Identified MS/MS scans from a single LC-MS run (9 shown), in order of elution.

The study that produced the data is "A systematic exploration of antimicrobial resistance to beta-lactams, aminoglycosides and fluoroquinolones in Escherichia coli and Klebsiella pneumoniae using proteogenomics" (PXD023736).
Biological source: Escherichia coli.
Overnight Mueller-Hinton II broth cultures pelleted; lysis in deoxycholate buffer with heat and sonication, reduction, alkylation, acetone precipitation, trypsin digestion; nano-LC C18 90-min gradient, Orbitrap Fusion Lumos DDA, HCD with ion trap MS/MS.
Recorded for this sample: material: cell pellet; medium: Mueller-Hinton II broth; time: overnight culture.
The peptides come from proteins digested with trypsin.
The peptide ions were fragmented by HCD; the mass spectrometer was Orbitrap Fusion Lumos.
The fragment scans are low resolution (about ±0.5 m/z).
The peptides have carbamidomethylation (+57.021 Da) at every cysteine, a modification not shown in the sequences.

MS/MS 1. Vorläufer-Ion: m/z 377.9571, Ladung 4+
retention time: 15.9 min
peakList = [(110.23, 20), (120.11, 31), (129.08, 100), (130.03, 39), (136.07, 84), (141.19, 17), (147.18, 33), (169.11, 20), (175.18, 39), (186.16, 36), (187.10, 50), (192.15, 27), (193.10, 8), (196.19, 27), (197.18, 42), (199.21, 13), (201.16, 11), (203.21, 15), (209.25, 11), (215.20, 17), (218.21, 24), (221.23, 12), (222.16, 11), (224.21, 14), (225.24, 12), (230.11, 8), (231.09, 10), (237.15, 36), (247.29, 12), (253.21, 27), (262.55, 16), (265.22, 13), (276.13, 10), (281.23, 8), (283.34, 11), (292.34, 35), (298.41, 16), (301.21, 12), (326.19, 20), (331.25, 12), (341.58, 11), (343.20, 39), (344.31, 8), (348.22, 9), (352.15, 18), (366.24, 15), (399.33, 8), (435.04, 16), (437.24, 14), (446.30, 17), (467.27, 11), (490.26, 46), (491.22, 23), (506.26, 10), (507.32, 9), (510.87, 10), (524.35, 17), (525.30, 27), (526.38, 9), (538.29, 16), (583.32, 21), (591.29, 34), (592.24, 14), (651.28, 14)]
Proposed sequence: QLGKDVADVHDIAK
Assignment confidence: very high
Formula: C65H109N19O22
Ion assignments:
- imm(H), 110.23
- y1-H2O, 129.08
- y1, 147.18
- y2, 218.21
- b3-H2O, 281.23
- y5²⁺, 292.34
- y3, 331.25
- y7²⁺ or a4, 399.33
- y8²⁺, 435.04
- y4, 446.30
- y5, 583.32

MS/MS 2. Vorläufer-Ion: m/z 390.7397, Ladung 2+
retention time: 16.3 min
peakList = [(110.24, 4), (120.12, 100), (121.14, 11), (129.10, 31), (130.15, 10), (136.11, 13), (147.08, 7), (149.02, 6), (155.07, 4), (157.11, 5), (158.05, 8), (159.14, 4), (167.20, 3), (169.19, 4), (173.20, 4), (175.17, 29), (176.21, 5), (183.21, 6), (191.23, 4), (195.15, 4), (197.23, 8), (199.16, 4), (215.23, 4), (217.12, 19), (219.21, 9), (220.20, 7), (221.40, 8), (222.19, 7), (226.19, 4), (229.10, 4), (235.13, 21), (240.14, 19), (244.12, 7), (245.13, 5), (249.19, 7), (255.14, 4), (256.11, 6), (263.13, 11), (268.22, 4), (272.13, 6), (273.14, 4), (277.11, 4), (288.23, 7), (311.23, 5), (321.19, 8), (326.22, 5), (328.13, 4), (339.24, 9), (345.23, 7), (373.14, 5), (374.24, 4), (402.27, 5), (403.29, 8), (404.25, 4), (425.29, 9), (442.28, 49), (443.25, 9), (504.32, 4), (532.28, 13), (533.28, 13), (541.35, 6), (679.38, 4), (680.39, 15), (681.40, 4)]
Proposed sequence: [Gln->pyro-Glu]-QKVPGLR
Assignment confidence: very high
Formula: C35H61N11O9
Ion assignments:
- y1-H2O, 157.11
- y1-NH3, 158.05
- y1, 175.17
- b2, 240.14
- y2, 288.23
- a3, 311.23
- b3-H2O, 321.19
- b3, 339.24
- y3, 345.23
- y4-NH3, 425.29
- y4, 442.28
- y4 13C, 443.25
- y5, 541.35

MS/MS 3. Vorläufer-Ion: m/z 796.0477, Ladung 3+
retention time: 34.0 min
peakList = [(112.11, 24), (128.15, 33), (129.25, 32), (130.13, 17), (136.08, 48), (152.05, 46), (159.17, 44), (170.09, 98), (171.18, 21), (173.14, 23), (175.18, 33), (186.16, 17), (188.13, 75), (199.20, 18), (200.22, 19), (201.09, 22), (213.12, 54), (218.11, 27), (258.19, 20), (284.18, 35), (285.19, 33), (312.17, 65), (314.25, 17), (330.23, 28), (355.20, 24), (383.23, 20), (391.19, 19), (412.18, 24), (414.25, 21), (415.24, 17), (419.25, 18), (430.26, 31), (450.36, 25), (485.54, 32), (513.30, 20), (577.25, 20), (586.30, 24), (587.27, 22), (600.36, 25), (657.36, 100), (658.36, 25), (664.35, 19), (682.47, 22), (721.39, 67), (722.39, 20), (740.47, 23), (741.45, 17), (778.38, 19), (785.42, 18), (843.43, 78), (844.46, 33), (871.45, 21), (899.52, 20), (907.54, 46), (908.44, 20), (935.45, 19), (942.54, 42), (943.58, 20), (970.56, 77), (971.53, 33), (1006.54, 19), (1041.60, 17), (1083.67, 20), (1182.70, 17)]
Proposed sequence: FHEATAQNAPDVVVWGSGTPM[Oxidation]R
Assignment confidence: very high
Formula: C104H156N30O33S
Ion assignments:
- imm(W), 159.17
- y1, 175.18
- b3, 414.25
- y3, 419.25
- b8²⁺, 450.36
- y5, 577.25
- b5, 586.30
- b6, 657.36
- b6 13C, 658.36
- y6, 664.35
- y7, 721.39
- y7 13C, 722.39
- b14²⁺, 740.47
- b7, 785.42
- a8, 871.45
- b8, 899.52
- y8, 907.54
- y8 13C, 908.44
- a9 or y18-H2O²⁺, 942.54
- b9, 970.56
- b9 13C, 971.53
- y9, 1006.54
- b11, 1182.70

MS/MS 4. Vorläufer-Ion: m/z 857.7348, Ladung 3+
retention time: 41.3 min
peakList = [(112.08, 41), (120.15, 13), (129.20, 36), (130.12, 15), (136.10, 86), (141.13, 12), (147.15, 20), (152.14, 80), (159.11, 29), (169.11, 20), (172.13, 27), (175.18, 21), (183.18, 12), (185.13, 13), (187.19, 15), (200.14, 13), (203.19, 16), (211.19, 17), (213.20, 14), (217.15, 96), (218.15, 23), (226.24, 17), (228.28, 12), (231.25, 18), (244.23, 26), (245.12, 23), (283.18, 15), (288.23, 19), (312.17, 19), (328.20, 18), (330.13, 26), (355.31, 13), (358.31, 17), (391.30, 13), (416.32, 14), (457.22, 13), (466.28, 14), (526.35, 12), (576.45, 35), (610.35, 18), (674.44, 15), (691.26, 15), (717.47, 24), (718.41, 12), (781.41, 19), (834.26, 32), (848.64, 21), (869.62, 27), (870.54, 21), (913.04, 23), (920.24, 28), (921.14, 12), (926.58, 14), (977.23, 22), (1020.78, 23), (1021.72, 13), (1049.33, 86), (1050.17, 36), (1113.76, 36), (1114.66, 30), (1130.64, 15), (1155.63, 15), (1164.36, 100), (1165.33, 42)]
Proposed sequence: MITEGSNTASAEIDRVSTLEMCR
Assignment confidence: high
Formula: C102H175N31O40S3
Ion assignments:
- y1, 175.18
- a2, 217.15
- b3-H2O, 328.20
- b4-H2O, 457.22
- y3, 466.28
- y9²⁺, 576.45
- y5-NH3, 691.26
- b8 or y14²⁺, 834.26
- y15²⁺, 869.62
- y16²⁺, 920.24
- y17²⁺, 977.23
- y18²⁺, 1020.78
- y19²⁺, 1049.33
- y20²⁺, 1113.76
- y21²⁺, 1164.36

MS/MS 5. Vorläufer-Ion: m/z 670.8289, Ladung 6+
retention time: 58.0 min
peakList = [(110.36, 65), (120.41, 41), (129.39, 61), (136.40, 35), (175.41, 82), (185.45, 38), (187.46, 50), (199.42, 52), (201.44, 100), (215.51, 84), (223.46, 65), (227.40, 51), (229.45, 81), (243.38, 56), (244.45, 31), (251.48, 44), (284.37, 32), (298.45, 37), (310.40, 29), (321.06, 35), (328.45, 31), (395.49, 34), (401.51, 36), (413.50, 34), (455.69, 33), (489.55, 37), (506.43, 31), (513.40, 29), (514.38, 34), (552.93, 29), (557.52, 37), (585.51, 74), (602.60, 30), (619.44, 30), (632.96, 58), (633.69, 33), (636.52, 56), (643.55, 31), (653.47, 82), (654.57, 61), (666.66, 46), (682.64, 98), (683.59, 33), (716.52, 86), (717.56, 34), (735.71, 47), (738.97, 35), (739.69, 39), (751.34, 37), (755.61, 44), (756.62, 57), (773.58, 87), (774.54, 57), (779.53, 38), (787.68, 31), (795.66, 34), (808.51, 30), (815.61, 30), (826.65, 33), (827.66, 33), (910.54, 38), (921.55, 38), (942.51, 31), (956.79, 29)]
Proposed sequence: IERGEMPETLLEIMQKEQCDLLVCGHHHSFINR
Assignment confidence: very high
Formula: C171H275N51O53S4
Ion assignments:
- imm(H), 110.36
- y1, 175.41
- b2, 243.38
- b9-H2O²⁺, 513.40
- y9²⁺, 552.93
- b5, 585.51
- y5-NH3, 619.44
- y5, 636.52
- b6, 716.52
- b6 13C, 717.56
- y6, 773.58
- y6 13C, 774.54
- y7, 910.54
- b8, 942.51

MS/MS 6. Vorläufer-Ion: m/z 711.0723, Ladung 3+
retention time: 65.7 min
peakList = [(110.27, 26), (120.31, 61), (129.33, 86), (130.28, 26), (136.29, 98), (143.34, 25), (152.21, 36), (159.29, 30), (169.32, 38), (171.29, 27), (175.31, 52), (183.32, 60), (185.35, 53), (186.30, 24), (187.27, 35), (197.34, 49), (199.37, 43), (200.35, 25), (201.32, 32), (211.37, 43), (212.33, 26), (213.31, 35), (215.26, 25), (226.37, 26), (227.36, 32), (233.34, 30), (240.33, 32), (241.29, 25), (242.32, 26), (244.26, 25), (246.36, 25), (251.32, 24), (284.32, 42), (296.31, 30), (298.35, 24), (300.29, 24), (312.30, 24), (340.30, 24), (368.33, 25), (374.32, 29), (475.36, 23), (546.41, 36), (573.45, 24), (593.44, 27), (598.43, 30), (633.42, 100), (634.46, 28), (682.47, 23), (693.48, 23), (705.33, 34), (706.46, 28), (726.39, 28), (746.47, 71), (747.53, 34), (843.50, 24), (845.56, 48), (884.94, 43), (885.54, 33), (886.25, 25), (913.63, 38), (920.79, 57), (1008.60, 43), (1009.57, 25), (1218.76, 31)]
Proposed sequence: LKSLMQLVPIYVLSANGER
Assignment confidence: very high
Formula: C96H163N25O27S
Ion assignments:
- imm(Y), 136.29
- y1, 175.31
- b2, 242.32
- b3-NH3, 312.30
- y4, 475.36
- y5, 546.41
- b5, 573.45
- y6, 633.42
- y6 13C, 634.46
- b12²⁺, 693.48
- p-H2O³⁺, 705.33
- y7, 746.47
- y7 13C, 747.53
- y8, 845.56
- b16²⁺, 886.25
- b8, 913.63
- y9, 1008.60
- y11, 1218.76

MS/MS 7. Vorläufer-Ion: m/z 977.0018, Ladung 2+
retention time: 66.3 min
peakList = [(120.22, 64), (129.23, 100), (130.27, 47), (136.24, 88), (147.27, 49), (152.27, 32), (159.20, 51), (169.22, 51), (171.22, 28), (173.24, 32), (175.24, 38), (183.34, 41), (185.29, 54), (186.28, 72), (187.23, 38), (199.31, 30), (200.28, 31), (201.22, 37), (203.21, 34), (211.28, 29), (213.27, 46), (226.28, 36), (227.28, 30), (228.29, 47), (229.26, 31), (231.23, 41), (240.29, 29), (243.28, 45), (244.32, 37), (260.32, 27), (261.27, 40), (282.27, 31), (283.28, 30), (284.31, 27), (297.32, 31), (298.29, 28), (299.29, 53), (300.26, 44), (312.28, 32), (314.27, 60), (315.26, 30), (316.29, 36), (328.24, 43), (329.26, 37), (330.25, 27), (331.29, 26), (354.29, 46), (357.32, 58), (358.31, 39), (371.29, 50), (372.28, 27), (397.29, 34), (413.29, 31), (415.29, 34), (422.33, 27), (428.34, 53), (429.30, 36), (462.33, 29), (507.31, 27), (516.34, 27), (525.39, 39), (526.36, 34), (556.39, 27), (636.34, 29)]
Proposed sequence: ANQGIMEFVEMFKAPIK
Assignment confidence: very high
Formula: C89H141N21O24S2
Ion assignments:
- imm(F), 120.22
- y1-H2O, 129.23
- y1, 147.27
- b2, 186.28
- y2, 260.32
- b3, 314.27
- b4-NH3, 354.29
- y3, 357.32
- b4, 371.29
- y4, 428.34
- y5, 556.39

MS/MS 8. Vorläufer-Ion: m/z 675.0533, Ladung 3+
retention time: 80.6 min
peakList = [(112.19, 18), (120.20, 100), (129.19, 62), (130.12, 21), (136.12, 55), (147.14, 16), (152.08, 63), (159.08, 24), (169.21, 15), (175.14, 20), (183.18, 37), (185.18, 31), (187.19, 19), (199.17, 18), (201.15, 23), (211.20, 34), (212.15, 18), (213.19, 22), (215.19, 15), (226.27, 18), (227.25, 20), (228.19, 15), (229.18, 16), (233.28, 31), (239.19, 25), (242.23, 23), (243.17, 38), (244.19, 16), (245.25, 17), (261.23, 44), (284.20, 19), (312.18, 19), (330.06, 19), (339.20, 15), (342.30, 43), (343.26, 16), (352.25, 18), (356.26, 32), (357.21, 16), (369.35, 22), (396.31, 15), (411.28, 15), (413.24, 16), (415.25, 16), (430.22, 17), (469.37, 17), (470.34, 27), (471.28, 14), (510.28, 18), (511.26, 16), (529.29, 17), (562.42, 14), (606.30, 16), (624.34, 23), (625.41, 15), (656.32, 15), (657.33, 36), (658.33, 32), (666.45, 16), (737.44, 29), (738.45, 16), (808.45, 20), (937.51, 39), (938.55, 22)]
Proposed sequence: THLASNLAEFLNQLKPLL via the M+1 peak
Assignment confidence: high
Alternative assignments: ASSKSLQQAIANIKIWHK - very low
Different peptides fit this precursor.
Formula: C93H152N24O26
Ion assignments, assuming the first:
- imm(F), 120.20
- a2, 211.20
- y2-H2O, 227.25
- b2, 239.19
- y2, 245.25
- y3, 342.30
- b3, 352.25
- y6²⁺, 356.26
- b7²⁺, 369.35
- b9²⁺, 469.37
- y4, 470.34
- b5, 510.28
- b6-H2O, 606.30
- b6, 624.34
- b12²⁺, 656.32
- b7, 737.44
- b7 13C, 738.45
- b8, 808.45
- b9, 937.51

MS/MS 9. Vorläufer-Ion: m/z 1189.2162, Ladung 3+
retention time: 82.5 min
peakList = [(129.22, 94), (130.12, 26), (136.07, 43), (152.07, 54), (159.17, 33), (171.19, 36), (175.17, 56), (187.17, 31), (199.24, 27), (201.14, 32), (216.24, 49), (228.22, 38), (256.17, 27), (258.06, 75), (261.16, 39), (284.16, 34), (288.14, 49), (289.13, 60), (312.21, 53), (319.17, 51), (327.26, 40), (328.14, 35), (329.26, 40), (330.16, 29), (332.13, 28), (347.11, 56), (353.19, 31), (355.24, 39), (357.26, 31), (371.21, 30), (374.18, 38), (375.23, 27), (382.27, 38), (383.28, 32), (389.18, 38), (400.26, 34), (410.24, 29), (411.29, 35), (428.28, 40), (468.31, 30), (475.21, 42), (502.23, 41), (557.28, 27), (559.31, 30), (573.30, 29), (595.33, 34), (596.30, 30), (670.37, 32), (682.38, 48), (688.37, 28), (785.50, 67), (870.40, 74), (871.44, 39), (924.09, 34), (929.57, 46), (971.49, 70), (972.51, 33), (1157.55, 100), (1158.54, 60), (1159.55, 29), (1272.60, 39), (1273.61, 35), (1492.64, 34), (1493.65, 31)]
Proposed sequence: STGEAMELMEQLASKLPTGVGYDWTGMSYQER
Assignment confidence: high
Formula: C153H237N39O53S3
Ion assignments:
- imm(Y), 136.07
- imm(W), 159.17
- y1, 175.17
- b8²⁺, 410.24
- b6-H2O, 559.31
- y4, 595.33
- y5, 682.38
- b7-H2O, 688.37
- y7, 870.40
- y7 13C, 871.44
- y16²⁺, 924.09
- y8, 971.49
- y8 13C, 972.51
- y9, 1157.55
- y9 13C, 1158.54
- y10, 1272.60
- y10 13C, 1273.61
- y12, 1492.64
- y12 13C, 1493.65